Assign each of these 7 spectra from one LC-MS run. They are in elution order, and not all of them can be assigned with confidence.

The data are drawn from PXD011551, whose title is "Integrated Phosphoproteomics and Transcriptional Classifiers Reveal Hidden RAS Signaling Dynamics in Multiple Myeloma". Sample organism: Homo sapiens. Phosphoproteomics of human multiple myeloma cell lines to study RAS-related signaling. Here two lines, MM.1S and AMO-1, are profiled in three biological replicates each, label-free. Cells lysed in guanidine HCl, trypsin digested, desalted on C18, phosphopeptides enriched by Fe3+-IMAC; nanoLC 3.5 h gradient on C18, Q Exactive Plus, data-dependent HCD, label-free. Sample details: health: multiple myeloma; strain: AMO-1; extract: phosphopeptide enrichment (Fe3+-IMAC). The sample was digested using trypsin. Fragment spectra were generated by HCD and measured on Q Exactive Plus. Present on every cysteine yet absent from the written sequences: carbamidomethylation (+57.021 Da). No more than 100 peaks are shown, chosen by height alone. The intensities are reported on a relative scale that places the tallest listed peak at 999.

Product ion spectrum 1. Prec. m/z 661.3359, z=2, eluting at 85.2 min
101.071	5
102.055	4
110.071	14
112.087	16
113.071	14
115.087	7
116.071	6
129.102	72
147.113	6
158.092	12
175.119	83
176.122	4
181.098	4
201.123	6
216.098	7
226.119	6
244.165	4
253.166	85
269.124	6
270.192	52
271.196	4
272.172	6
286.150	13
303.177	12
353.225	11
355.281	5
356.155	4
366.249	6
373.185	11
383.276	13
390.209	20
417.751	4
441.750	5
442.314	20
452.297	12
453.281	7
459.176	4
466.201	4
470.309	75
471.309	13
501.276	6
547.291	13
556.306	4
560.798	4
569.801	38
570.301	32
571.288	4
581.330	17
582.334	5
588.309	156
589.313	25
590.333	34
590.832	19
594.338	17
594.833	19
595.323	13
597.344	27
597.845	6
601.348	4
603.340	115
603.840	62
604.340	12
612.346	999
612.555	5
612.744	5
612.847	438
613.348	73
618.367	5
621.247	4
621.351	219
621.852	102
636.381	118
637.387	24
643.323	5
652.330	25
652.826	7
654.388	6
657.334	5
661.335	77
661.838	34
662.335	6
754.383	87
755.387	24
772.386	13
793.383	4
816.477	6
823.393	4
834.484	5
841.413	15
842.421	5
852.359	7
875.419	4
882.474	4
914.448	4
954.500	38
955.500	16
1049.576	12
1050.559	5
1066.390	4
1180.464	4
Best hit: LRLSPS(ph)PTSQR
Confidence in the match: strong
Alternative assignments: LRLS(ph)PSPTSQR, very weak
The doubt is over which residue is modified.
Formula: C52H93N18O20P | Share of listed intensity explained: 72% | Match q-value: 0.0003
Fragment ions (top candidate): y1 (175.12) | y2 (303.18) | y3 (390.21) | y5 (588.31) | y7 (852.36) | b2 (270.19) | b3 (383.28) | b4 (470.31) | y1-17 (158.09) | y2-17 (286.15) | y3-17 (373.19) | y5-17 (571.29) | y6-98 (657.33) | y7-98 (754.38) | y8-98 (841.41) | y9-98 (954.50) | b2-17 (253.17) | b3-17 (366.25) | b4-18 (452.30) | b4-17 (453.28) | b6-98 (636.38) | b8-98 (834.48) | b8-18 (914.45) | b10-98 (1049.58) | a3 (355.28) | a4 (442.31) | prec-98(2+) (612.35) | prec-18(2+) (652.33) | prec(2+) (661.34) | int(LS) (201.12) | int(SQ) (216.10) | imm. Q (101.07) | imm. R-17 (112.09) | y1+i (176.12) | b2+i (271.20) | b4+i (471.31) | y5+i (589.31) | prec-98(2+)+i (612.85) | prec-98(2+)+2i (613.35) | b6-98+i (637.39) | prec-18(2+)+i (652.83) | prec(2+)+i (661.84) | prec(2+)+2i (662.34) | y7-98+i (755.39) | y8-98+i (842.42) | y9-98+i (955.50)

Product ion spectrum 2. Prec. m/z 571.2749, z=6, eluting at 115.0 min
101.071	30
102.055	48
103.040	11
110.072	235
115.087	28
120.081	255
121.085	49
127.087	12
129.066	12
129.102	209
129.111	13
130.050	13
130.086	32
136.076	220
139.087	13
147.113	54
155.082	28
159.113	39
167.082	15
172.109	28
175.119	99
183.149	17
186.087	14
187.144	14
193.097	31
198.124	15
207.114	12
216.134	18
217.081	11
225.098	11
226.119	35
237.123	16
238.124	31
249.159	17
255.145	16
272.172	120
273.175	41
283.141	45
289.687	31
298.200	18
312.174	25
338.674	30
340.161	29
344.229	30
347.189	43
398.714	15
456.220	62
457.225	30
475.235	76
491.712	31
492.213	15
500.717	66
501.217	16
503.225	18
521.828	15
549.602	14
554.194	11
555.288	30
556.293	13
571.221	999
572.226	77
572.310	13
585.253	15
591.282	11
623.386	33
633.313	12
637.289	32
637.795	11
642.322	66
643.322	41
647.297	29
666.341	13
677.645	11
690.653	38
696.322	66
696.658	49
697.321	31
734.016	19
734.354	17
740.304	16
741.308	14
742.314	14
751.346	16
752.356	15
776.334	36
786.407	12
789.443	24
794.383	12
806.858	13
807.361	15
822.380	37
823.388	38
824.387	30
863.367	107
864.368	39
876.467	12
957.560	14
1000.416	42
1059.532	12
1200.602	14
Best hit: KSKS(ph)PIPGQGYLGTERPSSVSSVHSEGDYHR
Confidence in the match: strong
Alternative assignments: none
Formula: C143H225N44O52P | Share of listed intensity explained: 34%
Fragment ions: y1 (175.12) | y2 (312.17) | y3 (475.24) | y3(2+) (238.12) | y5 (647.30) | y6 (776.33) | y7 (863.37) | y8 (1000.42) | y8(2+) (500.72) | y11(2+) (637.29) | y15(2+) (822.38) | y19(3+) (696.32) | y20(3+) (734.02) | b2 (216.13) | b3 (344.23) | y8-18(2+) (491.71) | y10-17(2+) (585.25) | b2-18 (198.12) | b6-98 (623.39) | int(PGQ) (283.14) | int(PGQG) (340.16) | int(PGQGY) (503.23) | imm. Q (101.07) | imm. E (102.06) | imm. H (110.07) | imm. Y (136.08) | y8-18(2+)+i (492.21) | y8(2+)+i (501.22) | y11(2+)+i (637.80) | y19(3+)+i (696.66) | y20(3+)+i (734.35) | y7+i (864.37)

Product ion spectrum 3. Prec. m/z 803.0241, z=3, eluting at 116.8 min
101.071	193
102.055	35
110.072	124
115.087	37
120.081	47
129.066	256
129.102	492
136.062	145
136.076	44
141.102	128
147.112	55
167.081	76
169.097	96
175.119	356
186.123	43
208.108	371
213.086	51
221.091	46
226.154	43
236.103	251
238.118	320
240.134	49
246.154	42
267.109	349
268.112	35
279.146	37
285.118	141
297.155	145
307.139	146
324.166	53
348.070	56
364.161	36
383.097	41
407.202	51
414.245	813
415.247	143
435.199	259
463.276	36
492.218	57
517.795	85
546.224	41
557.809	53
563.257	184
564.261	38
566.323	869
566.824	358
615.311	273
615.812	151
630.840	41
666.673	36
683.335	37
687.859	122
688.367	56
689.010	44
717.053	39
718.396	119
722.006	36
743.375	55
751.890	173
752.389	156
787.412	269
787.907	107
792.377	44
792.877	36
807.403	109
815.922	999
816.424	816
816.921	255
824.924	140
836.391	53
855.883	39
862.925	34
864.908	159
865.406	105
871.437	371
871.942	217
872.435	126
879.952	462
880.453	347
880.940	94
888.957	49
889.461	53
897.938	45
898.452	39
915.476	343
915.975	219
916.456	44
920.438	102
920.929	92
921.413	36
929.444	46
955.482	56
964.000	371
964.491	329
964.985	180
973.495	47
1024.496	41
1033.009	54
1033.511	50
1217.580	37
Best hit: AGSS(ph)PAQGAQNEPPRLNAS(ph)PAAR
Confidence in the match: strong
Alternative assignments: none
Formula: C92H153N33O39P2 | Share of listed intensity explained: 60% | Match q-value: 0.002
Fragment ions: y1 (175.12) | y2 (246.15) | y4 (414.25) | y11(2+) (615.31) | y15(2+) (836.39) | y16(2+) (864.91) | b2 (129.07) | b4 (383.10) | y10-98(2+) (517.80) | y11-98(2+) (566.32) | y12-98(2+) (630.84) | y13-98(2+) (687.86) | y14-98(2+) (751.89) | y14-17(2+) (792.38) | y15-98(2+) (787.41) | y16-98(2+) (815.92) | y17-98(2+) (879.95) | y17-17(2+) (920.44) | y18-98(2+) (915.48) | y19-98(2+) (964.00) | b4-98 (285.12) | a2 (101.07) | int(PA-28) (141.10) | int(PA) (169.10) | int(PAA) (240.13) | int(PAQ) (297.16) | imm. E (102.06) | y4+i (415.25) | y11-98(2+)+i (566.82) | y11(2+)+i (615.81) | y14-98(2+)+i (752.39) | y15-98(2+)+i (787.91) | y14-17(2+)+i (792.88) | y16-98(2+)+i (816.42) | y16-98(2+)+2i (816.92) | y16(2+)+i (865.41) | y17-98(2+)+i (880.45) | y18-98(2+)+i (915.98)

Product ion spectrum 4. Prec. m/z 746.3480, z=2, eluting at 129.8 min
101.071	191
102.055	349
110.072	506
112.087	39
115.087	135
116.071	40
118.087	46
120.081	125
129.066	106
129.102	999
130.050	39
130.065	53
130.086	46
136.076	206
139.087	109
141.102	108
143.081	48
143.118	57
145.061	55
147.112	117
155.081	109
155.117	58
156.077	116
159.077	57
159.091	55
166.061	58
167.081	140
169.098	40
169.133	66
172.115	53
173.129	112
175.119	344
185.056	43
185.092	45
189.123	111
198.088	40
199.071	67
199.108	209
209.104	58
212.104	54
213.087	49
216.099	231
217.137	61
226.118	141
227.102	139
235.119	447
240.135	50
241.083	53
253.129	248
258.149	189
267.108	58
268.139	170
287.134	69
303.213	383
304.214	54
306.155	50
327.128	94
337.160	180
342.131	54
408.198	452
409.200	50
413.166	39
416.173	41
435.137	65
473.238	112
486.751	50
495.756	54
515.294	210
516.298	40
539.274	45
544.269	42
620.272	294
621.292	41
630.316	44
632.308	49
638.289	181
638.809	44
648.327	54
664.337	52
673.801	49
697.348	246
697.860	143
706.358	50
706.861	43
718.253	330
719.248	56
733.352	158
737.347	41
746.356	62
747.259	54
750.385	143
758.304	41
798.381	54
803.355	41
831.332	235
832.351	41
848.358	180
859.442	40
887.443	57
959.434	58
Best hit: (pyro)-QRS(ph)APDLKESGAAV
Confidence in the match: very strong
Alternative assignments: none
Formula: C59H99N18O25P | Share of listed intensity explained: 29% | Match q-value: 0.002
Fragment ions: y1 (118.09) | y2 (189.12) | b2 (268.14) | b3 (435.14) | b6 (718.25) | b7 (831.33) | b7(2+) (416.17) | b8 (959.43) | b3-98 (337.16) | b4-98 (408.20) | b6-98 (620.27) | b7-98 (733.35) | b9-98(2+) (495.76) | b10-98(2+) (539.27) | b13-98(2+) (638.81) | prec-98(2+) (697.35) | prec-18(2+) (737.35) | int(SGA-18) (198.09) | int(SGA) (216.10) | int(SGAA) (287.13) | imm. Q (101.07) | imm. E (102.06) | imm. R-17 (112.09) | b4-98+i (409.20)

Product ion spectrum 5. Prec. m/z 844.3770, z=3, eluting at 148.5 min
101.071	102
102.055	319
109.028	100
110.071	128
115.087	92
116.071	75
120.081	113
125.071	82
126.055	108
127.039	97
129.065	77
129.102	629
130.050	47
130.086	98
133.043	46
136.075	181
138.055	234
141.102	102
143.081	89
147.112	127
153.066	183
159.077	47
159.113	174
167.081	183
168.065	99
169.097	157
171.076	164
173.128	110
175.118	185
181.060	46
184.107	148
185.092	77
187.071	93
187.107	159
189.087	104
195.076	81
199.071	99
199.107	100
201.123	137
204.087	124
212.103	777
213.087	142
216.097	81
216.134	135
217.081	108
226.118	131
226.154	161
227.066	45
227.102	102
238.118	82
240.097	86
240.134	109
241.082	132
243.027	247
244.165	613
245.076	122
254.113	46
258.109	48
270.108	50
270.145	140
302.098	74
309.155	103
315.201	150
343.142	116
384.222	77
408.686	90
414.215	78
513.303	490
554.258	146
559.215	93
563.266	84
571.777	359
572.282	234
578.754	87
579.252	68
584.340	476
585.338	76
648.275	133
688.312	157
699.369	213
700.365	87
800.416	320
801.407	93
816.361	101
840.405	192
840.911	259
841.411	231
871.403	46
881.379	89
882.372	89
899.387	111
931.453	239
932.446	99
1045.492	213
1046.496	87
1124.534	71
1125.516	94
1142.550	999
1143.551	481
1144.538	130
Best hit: VSKS(ph)PS(ph)PASTSTVPNMTDAPTAPK
Confidence in the match: strong
Alternative assignments: VS(ph)KSPS(ph)PASTSTVPNMTDAPTAPK, very weak
The doubt is over which residue is modified.
Formula: C100H169N27O43P2S | Share of listed intensity explained: 47%
Fragment ions (top candidate): y1 (147.11) | y2 (244.17) | y5 (513.30) | y6 (584.34) | y7 (699.37) | y8 (800.42) | y9 (931.45) | y10 (1045.49) | y11 (1142.55) | y11(2+) (571.78) | b2 (187.11) | b3 (315.20) | y1-18 (129.10) | y1-17 (130.09) | y2-18 (226.15) | y11-18 (1124.53) | y11-17 (1125.52) | y11-17(2+) (563.27) | b2-18 (169.10) | b4-98 (384.22) | b6-98 (648.28) | b8-98 (816.36) | b8-98(2+) (408.69) | a2 (159.11) | int(APT) (270.15) | int(PNM) (343.14) | int(PNMTD) (559.22) | y11(2+)+i (572.28) | y6+i (585.34) | y10+i (1046.50) | y11+i (1143.55)

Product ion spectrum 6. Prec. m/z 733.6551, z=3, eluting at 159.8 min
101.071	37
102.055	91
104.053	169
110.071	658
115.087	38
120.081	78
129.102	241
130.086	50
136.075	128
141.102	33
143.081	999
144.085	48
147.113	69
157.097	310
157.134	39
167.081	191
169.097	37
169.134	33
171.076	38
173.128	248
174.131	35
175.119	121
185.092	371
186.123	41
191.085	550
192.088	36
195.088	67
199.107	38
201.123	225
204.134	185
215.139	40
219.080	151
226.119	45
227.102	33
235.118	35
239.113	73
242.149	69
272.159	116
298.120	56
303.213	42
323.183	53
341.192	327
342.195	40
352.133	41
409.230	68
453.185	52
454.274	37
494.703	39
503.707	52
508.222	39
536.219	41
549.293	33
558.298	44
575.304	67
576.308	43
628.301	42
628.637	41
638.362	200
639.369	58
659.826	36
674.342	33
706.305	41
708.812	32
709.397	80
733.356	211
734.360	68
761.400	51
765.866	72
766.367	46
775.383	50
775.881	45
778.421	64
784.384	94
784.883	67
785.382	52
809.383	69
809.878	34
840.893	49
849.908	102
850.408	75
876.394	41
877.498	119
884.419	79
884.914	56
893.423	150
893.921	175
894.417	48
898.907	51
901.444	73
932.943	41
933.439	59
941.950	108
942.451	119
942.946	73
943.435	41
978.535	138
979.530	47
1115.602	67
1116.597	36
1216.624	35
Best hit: SMPSMGYMTHTVS(ph)APSLHGK
Confidence in the match: very strong
Alternative assignments: none
Formula: C90H144N25O31PS3 | Share of listed intensity explained: 63% | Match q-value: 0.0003
Fragment ions: y1 (147.11) | y2 (204.13) | y3 (341.19) | y4 (454.27) | y6 (638.36) | y7 (709.40) | y8 (876.39) | b2 (219.08) | y1-18 (129.10) | y1-17 (130.09) | y2-18 (186.12) | y3-18 (323.18) | y8-98 (778.42) | y10-98 (978.54) | y11-98 (1115.60) | y11-98(2+) (558.30) | y13-98(2+) (674.34) | y15-98(2+) (784.38) | y16-98(2+) (849.91) | y17-98(2+) (893.42) | y18-98(2+) (941.95) | b3-18 (298.12) | a2 (191.09) | int(AP-28) (141.10) | int(PS-28) (157.10) | int(PS-18) (167.08) | int(AP) (169.10) | int(TV-28) (173.13) | int(PS) (185.09) | int(HG) (195.09) | int(TV) (201.12) | int(TH) (239.11) | int(MGY) (352.13) | int(PSMGY) (536.22) | imm. M (104.05) | imm. H (110.07) | imm. Y (136.08) | int(TV-28)+i (174.13) | a2+i (192.09) | y3+i (342.20) | y6+i (639.37) | y15-98(2+)+i (784.88) | y15-98(2+)+2i (785.38) | y16-98(2+)+i (850.41) | y17-98(2+)+i (893.92) | y17-98(2+)+2i (894.42) | y18-98(2+)+i (942.45) | y18-98(2+)+2i (942.95) | y10-98+i (979.53) | y11-98+i (1116.60)

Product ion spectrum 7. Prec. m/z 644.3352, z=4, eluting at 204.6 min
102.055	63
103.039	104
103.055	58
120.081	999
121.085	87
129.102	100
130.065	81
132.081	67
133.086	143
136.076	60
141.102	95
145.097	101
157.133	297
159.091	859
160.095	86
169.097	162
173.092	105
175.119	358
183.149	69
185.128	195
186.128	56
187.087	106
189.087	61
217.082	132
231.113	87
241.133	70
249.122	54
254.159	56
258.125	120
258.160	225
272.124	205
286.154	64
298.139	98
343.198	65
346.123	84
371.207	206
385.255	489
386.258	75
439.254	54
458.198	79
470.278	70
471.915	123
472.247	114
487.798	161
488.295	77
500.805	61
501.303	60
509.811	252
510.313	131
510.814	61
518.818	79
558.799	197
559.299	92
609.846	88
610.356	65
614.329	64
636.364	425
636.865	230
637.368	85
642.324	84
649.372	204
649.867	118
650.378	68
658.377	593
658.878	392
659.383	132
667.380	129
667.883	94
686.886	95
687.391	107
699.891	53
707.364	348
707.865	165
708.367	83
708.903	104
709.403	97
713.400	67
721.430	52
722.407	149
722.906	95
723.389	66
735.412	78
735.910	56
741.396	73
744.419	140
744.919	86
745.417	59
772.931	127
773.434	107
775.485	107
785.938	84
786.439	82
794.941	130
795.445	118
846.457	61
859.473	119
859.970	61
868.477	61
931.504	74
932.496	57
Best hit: LAWVGDVFTATPAEPRPLTS(ph)PLR
Confidence in the match: moderate
Alternative assignments: LAWVGDVFTATPAEPRPLT(ph)SPLR, very weak
The doubt is over which residue is modified.
Fragment ions (top candidate): y1 (175.12) | y3 (385.26) | y9(2+) (558.80) | y12(2+) (707.36) | y12(3+) (471.92) | b2 (185.13) | b3 (371.21) | b4 (470.28) | b6 (642.32) | b7 (741.40) | y9-98(2+) (509.81) | y11-98(2+) (609.85) | y12-98(2+) (658.38) | y13-98(2+) (708.90) | y14-98(2+) (744.42) | y15-98(2+) (794.94) | y16-98(2+) (868.48) | b7-18 (723.39) | a2 (157.13) | a6 (614.33) | a7 (713.40) | int(PA-28) (141.10) | int(TA-28) (145.10) | int(PA) (169.10) | int(TA) (173.09) | int(FT-18) (231.11) | int(FT) (249.12) | int(PR) (254.16) | int(AW) (258.13) | int(WV-28) (258.16) | int(VGD) (272.12) | int(WV) (286.15) | int(PAE) (298.14) | imm. E (102.06) | imm. F (120.08) | imm. W (159.09) | imm. F+i (121.09) | imm. W+i (160.10) | y3+i (386.26) | y12(3+)+i (472.25) | y9-98(2+)+i (510.31) | y9-98(2+)+2i (510.81) | y9(2+)+i (559.30) | y12-98(2+)+i (658.88) | y12-98(2+)+2i (659.38) | y12(2+)+i (707.87) | y12(2+)+2i (708.37) | y13-98(2+)+i (709.40) | y14-98(2+)+i (744.92) | y14-98(2+)+2i (745.42) | y15-98(2+)+i (795.45)